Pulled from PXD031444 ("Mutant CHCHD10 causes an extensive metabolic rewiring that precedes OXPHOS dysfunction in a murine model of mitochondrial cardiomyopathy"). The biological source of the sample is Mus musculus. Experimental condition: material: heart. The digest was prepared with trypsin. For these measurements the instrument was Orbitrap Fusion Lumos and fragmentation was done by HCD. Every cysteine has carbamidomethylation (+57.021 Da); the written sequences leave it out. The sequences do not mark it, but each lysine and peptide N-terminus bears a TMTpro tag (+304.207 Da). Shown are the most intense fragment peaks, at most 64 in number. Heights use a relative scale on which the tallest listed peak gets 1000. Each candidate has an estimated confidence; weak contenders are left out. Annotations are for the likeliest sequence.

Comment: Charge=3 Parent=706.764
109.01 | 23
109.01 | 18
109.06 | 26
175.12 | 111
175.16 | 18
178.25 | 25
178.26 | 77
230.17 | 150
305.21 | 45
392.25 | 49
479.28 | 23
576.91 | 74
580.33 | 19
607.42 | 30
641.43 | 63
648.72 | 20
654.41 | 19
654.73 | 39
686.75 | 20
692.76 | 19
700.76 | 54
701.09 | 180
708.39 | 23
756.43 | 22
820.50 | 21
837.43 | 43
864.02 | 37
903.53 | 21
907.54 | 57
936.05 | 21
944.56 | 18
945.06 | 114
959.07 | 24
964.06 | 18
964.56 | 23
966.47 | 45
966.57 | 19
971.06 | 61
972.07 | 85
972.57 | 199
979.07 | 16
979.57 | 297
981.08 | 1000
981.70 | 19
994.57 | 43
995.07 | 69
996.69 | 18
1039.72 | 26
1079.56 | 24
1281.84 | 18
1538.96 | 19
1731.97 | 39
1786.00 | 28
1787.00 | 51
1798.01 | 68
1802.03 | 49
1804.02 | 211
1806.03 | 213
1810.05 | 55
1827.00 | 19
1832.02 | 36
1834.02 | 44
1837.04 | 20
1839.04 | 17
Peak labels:
701.09 prec-NH3^3+
175.12 y1
576.91 y4^2+
641.43 y5^2+
700.76 prec-H2O^3+
392.25 b1
966.47 b6
305.21 cleaved tag
837.43 b5
864.02 y9^2+
607.42 y2
1039.72 y3
1079.56 b7
479.28 b2
708.39 b4
756.43 b8^2+
820.50 y8^2+
580.33 b3
1538.96 y7
Assignment: SSTQEEIKKR [0.99]
Modifications: only the fixed ones | Elemental formula: C73[13C]21H163N19[15N]6O28 | Theoretical neutral mass: 2117.2626 Da | Matched intensity: 21% | Protein: Cofilin-2 (Cfl2, P45591) | Residues: 23-32 | Species: Mus musculus | Order not shown by the fragments: none